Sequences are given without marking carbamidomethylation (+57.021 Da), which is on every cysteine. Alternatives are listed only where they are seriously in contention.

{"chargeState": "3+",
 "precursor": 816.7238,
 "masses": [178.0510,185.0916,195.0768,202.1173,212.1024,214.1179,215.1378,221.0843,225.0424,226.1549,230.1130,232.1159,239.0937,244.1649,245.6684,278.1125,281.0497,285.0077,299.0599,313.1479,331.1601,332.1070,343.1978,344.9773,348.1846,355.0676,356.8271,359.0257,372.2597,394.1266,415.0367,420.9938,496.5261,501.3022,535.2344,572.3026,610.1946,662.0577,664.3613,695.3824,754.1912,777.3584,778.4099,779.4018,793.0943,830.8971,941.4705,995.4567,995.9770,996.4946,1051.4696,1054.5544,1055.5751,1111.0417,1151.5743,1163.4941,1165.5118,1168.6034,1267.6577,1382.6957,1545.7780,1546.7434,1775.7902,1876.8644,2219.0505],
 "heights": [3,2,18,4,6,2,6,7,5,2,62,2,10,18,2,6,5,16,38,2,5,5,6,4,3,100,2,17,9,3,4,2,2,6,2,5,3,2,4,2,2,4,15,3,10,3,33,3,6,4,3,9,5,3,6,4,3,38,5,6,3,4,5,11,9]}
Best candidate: TQTQLTDDYDVNLYNYEKPK
P(correct): 0.99
Modifications: none; Precursor error: +0.1 ppm; Matched intensity: 50%; Cleavages seen: 17 of 19; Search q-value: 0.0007; Protein's organism: Flavobacterium johnsoniae; Order taken from the database: T1-Q2, P19-K20
What each peak is: 202.1173 = a2; 212.1024 = b2-H2O; 214.1179 = int. VN; 215.1378 = int. LT; 226.1549 = y2-H2O; 230.1130 = b2; 244.1649 = y2; 278.1125 = int. YN; 313.1479 = b3-H2O; 331.1601 = b3; 332.1070 = int. TDD; 343.1978 = int. TQL; 372.2597 = y3; 394.1266 = int. DDY; 501.3022 = y4; 572.3026 = b5; 664.3613 = y5; 778.4099 = y6; 830.8971 = y13 2+; 941.4705 = y7; 995.4567 = y16 2+; 1054.5544 = y8; 1151.5743 = y9-NH3; 1163.4941 = b10-H2O; 1168.6034 = y9; 1267.6577 = y10; 1382.6957 = y11; 1545.7780 = y12; 1775.7902 = y14; 1876.8644 = y15; 2219.0505 = y18

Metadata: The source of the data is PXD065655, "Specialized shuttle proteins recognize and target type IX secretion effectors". Material from Flavobacterium johnsoniae was analysed. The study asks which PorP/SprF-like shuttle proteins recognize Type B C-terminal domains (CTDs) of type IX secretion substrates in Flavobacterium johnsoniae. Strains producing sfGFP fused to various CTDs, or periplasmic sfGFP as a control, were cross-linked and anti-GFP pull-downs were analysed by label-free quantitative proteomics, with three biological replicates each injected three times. The sample: strain: CJ1827 (streptomycin-resistant derivative of ATCC 17061); material: cell lysate; medium: Casitone Yeast Extract (CYE); extract: anti-GFP co-immunoprecipitation after DSSO cross-linking. The peptides result from digestion with trypsin. The mass spectrometer was Q Exactive Plus. Fragment m/z values are singly charged equivalents where a charge could be assigned, and as recorded otherwise.